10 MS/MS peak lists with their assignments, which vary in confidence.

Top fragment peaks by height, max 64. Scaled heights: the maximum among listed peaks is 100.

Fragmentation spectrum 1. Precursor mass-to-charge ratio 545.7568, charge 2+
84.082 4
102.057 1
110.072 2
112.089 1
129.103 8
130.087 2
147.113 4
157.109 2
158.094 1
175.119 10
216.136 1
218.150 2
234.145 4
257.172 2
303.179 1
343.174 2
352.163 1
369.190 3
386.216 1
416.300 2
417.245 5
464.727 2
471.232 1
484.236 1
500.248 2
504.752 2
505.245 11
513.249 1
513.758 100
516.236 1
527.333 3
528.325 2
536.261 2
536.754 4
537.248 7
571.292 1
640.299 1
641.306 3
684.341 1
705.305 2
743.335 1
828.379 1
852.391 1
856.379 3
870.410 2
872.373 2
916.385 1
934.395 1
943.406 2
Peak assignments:
mz,ion
175.119,y1
386.216,y3
934.395,y8
343.174,b3
705.305,b6
916.385,b8
157.109,y1-18
158.094,y1-17
369.190,y3-17
684.341,y6-64
870.410,y8-64
641.306,b6-64
513.758,precursor-64^2
536.754,precursor-18^2
537.248,precursor-17^2
102.057,imm. E
112.089,imm. R-17
Sequence: RGESM(ox)QPNR
Certainty: probable, 90%
Other possibilities: none
Organism: Homo sapiens

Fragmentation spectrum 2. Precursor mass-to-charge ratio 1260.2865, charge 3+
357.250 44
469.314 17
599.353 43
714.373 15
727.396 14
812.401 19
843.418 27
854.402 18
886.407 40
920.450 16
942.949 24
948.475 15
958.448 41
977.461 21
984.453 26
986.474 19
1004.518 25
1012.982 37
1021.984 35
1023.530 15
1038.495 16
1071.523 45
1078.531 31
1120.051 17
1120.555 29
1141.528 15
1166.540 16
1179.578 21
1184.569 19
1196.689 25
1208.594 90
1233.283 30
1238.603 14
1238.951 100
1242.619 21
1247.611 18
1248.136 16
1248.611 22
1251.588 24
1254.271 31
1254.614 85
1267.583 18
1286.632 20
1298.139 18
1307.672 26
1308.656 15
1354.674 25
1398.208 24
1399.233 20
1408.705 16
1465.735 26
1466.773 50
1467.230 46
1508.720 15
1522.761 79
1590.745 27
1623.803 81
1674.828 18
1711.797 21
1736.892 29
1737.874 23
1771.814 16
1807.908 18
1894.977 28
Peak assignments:
mz,ion
357.250,y3
599.353,y5
714.373,y6
843.418,y7
958.448,y8
1071.523,y9
1208.594,y10
1307.672,y11
1408.705,y12
1465.735,y13
1522.761,y14
1623.803,y15
812.401,y15^2
1736.892,y16
1807.908,y17
1894.977,y18
1004.518,y19^2
1247.611,y23^2
1298.139,y24^2
1398.208,y26^2
984.453,b9
1184.569,b11
1771.814,b16
886.407,b16^2
942.949,b17^2
986.474,b18^2
1021.984,b19^2
1078.531,b20^2
1354.674,b26^2
1590.745,b30^2
1711.797,b32^2
1238.603,y23-18^2
1166.540,b11-18
977.461,b18-18^2
1012.982,b19-18^2
1120.051,b21-18^2
1120.555,b21-17^2
1238.951,precursor-64^3
1254.271,precursor-18^3
1254.614,precursor-17^3
Sequence: ANVM(ox)SSQLHSLTHFSDISALTGGTVHLDEDQNPIK
Certainty: confident, 99%
Other possibilities: none
Organism: Homo sapiens

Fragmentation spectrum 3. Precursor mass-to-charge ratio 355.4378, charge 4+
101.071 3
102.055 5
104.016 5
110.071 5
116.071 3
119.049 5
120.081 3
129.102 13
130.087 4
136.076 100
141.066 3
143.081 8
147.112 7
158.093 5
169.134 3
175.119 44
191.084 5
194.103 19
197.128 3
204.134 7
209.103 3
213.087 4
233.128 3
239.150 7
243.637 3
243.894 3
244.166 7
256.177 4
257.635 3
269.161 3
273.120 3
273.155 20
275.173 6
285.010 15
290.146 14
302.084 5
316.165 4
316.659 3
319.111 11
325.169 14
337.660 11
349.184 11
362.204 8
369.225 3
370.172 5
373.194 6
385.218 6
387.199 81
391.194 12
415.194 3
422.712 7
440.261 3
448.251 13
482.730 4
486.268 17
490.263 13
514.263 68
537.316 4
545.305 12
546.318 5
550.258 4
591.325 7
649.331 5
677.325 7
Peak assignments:
mz,ion
175.119,y1
391.194,y3
337.660,b5^2
387.199,b6^2
422.712,b7^2
158.093,y1-17
486.268,y4-18
243.637,y4-18^2
101.071,imm. Q
102.055,imm. E
110.071,imm. H
Sequence: HRDHQVAALSER
Certainty: probable, 90%
Other possibilities: none
Organism: Homo sapiens

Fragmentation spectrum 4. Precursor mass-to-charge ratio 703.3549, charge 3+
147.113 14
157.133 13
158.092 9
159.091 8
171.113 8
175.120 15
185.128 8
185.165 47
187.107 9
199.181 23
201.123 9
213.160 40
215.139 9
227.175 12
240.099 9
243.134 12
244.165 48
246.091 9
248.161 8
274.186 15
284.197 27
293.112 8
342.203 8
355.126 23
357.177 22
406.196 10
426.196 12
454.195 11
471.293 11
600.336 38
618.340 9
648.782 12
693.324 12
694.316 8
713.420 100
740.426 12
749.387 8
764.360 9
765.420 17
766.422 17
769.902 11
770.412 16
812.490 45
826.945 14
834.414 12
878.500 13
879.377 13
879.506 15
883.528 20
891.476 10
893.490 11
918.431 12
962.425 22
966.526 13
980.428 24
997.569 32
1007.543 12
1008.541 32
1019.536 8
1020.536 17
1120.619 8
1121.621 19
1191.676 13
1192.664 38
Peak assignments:
mz,ion
147.113,y1
244.165,y2
471.293,y4
600.336,y5
713.420,y6
812.490,y7
883.528,y8
997.569,y9
227.175,b2
342.203,b3
693.324,b6
764.360,b7
962.425,b9-18
199.181,a2
284.197,int(AVI)
357.177,int(IEN)
Sequence: ILDM(ox)GFADTMNAVIENLPK
Certainty: confident, 99%
Other possibilities: none
Organism: Homo sapiens

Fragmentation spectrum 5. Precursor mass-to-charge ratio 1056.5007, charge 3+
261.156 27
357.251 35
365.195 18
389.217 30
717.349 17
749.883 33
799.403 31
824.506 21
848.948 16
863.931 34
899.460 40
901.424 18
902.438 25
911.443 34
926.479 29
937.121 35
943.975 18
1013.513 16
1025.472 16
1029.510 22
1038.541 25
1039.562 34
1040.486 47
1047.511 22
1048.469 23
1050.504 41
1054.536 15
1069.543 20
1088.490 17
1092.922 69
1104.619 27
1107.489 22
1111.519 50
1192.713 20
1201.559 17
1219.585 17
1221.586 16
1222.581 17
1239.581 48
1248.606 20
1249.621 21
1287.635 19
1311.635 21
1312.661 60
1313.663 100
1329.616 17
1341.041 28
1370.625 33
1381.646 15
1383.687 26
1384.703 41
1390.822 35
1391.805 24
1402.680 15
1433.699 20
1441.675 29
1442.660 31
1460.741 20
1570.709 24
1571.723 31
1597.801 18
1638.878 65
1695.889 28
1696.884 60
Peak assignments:
mz,ion
261.156,y2
389.217,y4
926.479,y9
1054.536,y10
1248.606,y12
1433.699,y14
717.349,y14^2
1287.635,y23^2
1088.490,b9
1201.559,b10
1329.616,b11
1571.723,b13
911.443,y17-17^2
1048.469,b18-18^2
1381.646,b24-17^2
1050.504,precursor-18^3
Sequence: ETEPHHELDLQLEYGQGHQGGYFLGANK
Certainty: probable, 90%
Other possibilities: none
Organism: Homo sapiens

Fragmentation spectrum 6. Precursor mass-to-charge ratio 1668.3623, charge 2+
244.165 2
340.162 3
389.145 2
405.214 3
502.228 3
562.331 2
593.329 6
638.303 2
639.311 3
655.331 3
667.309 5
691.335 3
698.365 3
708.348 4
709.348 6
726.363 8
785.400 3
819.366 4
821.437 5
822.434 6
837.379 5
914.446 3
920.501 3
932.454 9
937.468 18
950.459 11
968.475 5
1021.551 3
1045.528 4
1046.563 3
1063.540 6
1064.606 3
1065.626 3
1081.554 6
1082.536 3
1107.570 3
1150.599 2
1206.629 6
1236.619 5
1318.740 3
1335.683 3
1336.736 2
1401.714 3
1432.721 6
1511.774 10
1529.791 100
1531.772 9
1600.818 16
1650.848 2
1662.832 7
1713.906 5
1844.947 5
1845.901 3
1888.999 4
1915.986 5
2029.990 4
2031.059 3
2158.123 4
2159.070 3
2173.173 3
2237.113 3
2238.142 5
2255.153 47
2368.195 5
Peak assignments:
mz,ion
593.329,y5
708.348,y6
821.437,y7
920.501,y8
1021.551,y9
1206.629,y11
1335.683,y12
1432.721,y13
1529.791,y14
1600.818,y15
1713.906,y16
1844.947,y17
1915.986,y18
2029.990,y19
2158.123,y21
2255.153,y22
2368.195,y23
667.309,b6
968.475,b9
1081.554,b10
405.214,y3-18
691.335,y6-17
1511.774,y14-18
914.446,y17-17^2
2237.113,y22-18
2238.142,y22-17
389.145,b4-18
502.228,b5-18
837.379,b8-18
950.459,b9-18
1063.540,b10-18
639.311,a6
340.162,int(PGAN)
Sequence: DFGSIFSTLLPGANAMLAPPEGQTVLDGLEFK
Certainty: confident, 99%
Other possibilities: none
Organism: Homo sapiens

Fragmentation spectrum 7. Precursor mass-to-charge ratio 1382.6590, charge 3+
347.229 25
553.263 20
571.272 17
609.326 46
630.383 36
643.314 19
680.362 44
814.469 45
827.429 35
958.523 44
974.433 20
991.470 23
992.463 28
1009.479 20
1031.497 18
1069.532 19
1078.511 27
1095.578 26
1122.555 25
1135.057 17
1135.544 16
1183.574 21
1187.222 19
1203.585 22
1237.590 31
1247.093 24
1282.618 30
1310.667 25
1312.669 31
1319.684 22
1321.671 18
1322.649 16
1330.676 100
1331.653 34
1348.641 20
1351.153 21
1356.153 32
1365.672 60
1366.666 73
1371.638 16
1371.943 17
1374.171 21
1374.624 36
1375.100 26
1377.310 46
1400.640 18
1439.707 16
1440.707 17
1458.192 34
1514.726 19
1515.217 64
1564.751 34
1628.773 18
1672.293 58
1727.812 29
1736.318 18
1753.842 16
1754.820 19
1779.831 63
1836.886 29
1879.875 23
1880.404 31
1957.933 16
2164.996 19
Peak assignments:
mz,ion
347.229,y3
630.383,y6
814.469,y8
958.523,y10
1095.578,y11
1310.667,y13
1439.707,y14
1753.842,y16
1514.726,y28^2
1836.886,y17-18
1237.590,y23-18^2
571.272,b6-18
1440.707,y14 M+1
1515.217,y28^2 M+1
Sequence: TESASLSQSQVNGFFASHLGDQTWQESQHGSPSPSVISK
Certainty: possible, 60%
Other possibilities: none

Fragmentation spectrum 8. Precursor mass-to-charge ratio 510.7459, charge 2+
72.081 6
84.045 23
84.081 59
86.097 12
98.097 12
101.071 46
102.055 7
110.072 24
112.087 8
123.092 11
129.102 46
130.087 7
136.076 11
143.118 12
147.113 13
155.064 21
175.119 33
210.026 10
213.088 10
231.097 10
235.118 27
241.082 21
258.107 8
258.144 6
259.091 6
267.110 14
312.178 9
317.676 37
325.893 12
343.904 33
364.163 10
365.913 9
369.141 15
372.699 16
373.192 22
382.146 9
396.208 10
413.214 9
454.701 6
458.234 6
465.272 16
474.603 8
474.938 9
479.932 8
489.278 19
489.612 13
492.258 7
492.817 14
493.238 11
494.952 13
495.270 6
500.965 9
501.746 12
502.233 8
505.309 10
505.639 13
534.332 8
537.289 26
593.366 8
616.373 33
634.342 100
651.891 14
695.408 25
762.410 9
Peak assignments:
mz,ion
175.119,y1
312.178,y2
537.289,y4
634.342,y5
317.676,y5^2
259.091,b2
373.192,y6-17^2
241.082,b2-18
369.141,b3-18
102.055,a1
231.097,a2
501.746,precursor-18^2
502.233,precursor-17^2
84.045,imm. E-18
101.071,imm. Q
110.072,imm. H
112.087,imm. R-17
Sequence: EEQPPQHR
Certainty: confident, 99%
Other possibilities: none
Organism: Homo sapiens

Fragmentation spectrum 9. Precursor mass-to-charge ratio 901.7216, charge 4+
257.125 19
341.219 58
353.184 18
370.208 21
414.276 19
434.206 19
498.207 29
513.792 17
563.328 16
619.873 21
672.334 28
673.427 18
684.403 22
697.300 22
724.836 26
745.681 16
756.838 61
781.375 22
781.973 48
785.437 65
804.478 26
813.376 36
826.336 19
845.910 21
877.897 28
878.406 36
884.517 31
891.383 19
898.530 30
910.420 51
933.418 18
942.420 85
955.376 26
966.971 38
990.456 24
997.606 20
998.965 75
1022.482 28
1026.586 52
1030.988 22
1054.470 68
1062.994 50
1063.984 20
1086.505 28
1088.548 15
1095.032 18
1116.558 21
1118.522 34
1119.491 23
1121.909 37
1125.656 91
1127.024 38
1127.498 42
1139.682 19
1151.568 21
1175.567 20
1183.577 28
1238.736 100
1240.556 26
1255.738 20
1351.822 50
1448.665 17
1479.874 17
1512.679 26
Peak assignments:
mz,ion
498.207,y4
697.300,y6
826.336,y7
955.376,y8
1054.470,y9
1512.679,y14
756.838,y14^2
813.376,y15^2
877.897,y16^2
942.420,y17^2
998.965,y18^2
1062.994,y19^2
1127.024,y20^2
1183.577,y21^2
1088.548,y29^3
341.219,b3
1026.586,b9
513.792,b9^2
1125.656,b10
563.328,b10^2
1238.736,b11
619.873,b11^2
1351.822,b12
1479.874,b13
804.478,b14^2
434.206,y4-64
891.383,y8-64
1175.567,y11-64
1448.665,y14-64
724.836,y14-64^2
910.420,y17-64^2
933.418,y17-18^2
966.971,y18-64^2
990.456,y18-17^2
1030.988,y19-64^2
1095.032,y20-64^2
1118.522,y20-17^2
1151.568,y21-64^2
257.125,int(QQ)
370.208,int(LQQ)
878.406,y16^2 M+1
Sequence: IQVLTDKIDVLLQQIEELGSEGKVEEAQGM(ox)M(ox)K
Certainty: confident, 99%
Other possibilities: none
Organism: Homo sapiens

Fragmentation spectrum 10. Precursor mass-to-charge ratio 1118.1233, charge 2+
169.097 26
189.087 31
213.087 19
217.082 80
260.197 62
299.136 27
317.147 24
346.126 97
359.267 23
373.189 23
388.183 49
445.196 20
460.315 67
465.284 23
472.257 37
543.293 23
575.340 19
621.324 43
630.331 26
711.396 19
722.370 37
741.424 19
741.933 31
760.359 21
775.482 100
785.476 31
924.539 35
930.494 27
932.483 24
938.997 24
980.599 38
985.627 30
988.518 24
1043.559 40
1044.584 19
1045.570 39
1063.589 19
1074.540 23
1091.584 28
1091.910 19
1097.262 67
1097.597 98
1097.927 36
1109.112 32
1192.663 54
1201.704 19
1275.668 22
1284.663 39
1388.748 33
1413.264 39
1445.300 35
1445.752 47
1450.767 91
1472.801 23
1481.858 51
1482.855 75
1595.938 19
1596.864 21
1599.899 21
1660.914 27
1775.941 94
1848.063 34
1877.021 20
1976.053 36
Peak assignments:
mz,ion
260.197,y2
359.267,y3
460.315,y4
575.340,y5
785.476,y7
1043.559,y10
1848.063,y17
924.539,y17^2
189.087,b2
317.147,b3
388.183,b4
711.396,b7
980.599,b9
1192.663,b11
1450.767,b14
1660.914,b16
1775.941,b17
938.997,b18^2
1976.053,b19
988.518,b19^2
299.136,b3-18
930.494,b18-17^2
1109.112,precursor-18^2
Sequence: STQAPLIIRPDSGNPLDTVLK
Certainty: confident, 99%
Other possibilities: none
Organism: Homo sapiens

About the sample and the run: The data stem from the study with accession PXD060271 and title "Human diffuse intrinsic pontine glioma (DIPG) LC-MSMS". The sample comes from Homo sapiens. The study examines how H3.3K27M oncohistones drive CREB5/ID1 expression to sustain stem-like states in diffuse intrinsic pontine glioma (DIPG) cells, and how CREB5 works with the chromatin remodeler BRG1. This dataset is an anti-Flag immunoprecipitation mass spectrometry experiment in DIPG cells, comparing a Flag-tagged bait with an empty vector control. Sample details: material: cells; extract: anti-Flag immunoprecipitation. Enzyme used for proteolysis: trypsin. Recorded with HCD fragmentation (instrument: Q Exactive HF).